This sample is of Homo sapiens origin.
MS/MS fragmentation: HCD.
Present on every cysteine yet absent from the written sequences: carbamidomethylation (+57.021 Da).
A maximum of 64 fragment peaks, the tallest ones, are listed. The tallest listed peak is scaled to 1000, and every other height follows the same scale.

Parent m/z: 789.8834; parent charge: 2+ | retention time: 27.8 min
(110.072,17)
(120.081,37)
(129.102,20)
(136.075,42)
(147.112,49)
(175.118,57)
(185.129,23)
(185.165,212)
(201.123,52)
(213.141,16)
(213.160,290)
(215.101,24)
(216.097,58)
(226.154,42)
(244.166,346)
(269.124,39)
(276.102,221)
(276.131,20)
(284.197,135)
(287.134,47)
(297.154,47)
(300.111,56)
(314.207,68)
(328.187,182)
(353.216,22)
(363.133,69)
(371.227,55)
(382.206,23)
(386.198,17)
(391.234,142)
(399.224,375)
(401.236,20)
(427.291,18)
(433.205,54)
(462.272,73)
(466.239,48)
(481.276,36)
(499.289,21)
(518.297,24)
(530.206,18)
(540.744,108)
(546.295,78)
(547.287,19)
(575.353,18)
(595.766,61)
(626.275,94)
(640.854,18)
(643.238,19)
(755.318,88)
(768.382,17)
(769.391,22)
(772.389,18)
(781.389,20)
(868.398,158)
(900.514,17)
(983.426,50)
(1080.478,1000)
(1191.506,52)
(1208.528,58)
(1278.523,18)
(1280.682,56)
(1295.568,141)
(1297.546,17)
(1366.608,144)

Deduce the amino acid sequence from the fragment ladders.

The precursor ion (m/z 789.8834, charge 2+) has a neutral mass of 1577.752 Da.

y ladder, read from the C-terminal end, beginning with water plus a proton (19.018):
y1 175.118: +156.100 = R
y 466.239: +291.121 = tentatively Q + Y, order unknown
y 626.275: +160.036 = C(+57.02)
y 755.318: +129.043 = E
y 868.398: +113.080 = L/I
y 983.426: +115.028 = D
y 1080.478: +97.052 = P
y 1208.528: +128.050 = Q
y 1295.568: +87.040 = S
y 1366.608: +71.040 = A
Gap from the last y ion to MH+: 212.15 = tentatively L/I + V, order unknown

b ions in order from the N-terminus, measured from a proton (1.007):
b2 213.160: +212.153 = tentatively L/I + V, order unknown
b3 284.197: +71.037 = A
b4 371.227: +87.030 = S
b5 499.289: +128.062 = Q

Combined: [212.153]ASQPDLEC[291.121]R. These steps give only the mass of each gap. Read L as L or I.

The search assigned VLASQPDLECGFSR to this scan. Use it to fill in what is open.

212.153 = VL (calculated 212.152)
291.121 = GFS (calculated 291.122)
The peptide's calculated mass is 1577.751 Da.

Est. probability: 99%
Ion assignments: [(175.118, "y1"), (466.239, "y4"), (626.275, "y5"), (755.318, "y6"), (868.398, "y7"), (983.426, "y8"), (1080.478, "y9"), (540.744, "y9^2"), (1208.528, "y10"), (1295.568, "y11"), (1366.608, "y12"), (213.160, "b2"), (284.197, "b3"), (371.227, "b4"), (499.289, "b5"), (1191.506, "y10-NH3"), (595.766, "y10-H2O^2"), (1278.523, "y11-NH3"), (353.216, "b4-H2O"), (481.276, "b5-H2O"), (185.165, "a2"), (185.129, "internal LA"), (216.097, "internal SQ"), (269.124, "internal ASQ-H2O"), (287.134, "internal ASQ"), (120.081, "imm(F)")]